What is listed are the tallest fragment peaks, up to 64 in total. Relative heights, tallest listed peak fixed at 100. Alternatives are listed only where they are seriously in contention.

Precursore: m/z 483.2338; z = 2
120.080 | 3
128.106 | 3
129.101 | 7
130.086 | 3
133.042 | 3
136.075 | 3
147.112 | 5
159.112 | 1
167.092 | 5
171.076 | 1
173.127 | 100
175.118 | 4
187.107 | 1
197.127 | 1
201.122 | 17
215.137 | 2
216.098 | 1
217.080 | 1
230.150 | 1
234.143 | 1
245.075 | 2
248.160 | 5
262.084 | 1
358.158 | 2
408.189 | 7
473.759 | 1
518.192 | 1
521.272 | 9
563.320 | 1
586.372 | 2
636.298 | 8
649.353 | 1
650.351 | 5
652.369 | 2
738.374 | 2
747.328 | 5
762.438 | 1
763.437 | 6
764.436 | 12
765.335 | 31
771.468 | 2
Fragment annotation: 147.112 is y1 | 248.160 is y2 | 408.189 is y3 | 521.272 is y4 | 636.298 is y5 | 765.335 is y6 | 201.122 is b2 | 129.101 is y1-H2O | 130.086 is y1-NH3 | 230.150 is y2-H2O | 747.328 is y6-H2O | 173.127 is a2 | 217.080 is internal ED-CO | 245.075 is internal ED | 262.084 is internal C(cam)T | 358.158 is internal IED | 518.192 is internal EDLC(cam) | 133.042 is immonium C(cam)
Call: SIEDLC(cam)TK - 99%
Modified residues: carbamidomethylation on C6
Formula: C39H68N10O16S
Precursor error: -0.5 ppm
Matched intensity: 77%
Cleavages seen: 6 of 7
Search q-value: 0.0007
Protein match: Developmentally-regulated GTP-binding protein 1 (CELE_T28D6.6, G5EGL2)
Protein's organism: Caenorhabditis elegans

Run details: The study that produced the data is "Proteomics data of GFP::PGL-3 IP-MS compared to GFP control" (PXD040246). The sample originates from Caenorhabditis elegans. Sample conditions: material: embryos; treatment: heat stress (26 °C); extract: GFP-Trap immunoprecipitation. The digest was prepared with trypsin. For these measurements the instrument was Orbitrap Exploris 480 and fragmentation was done by HCD.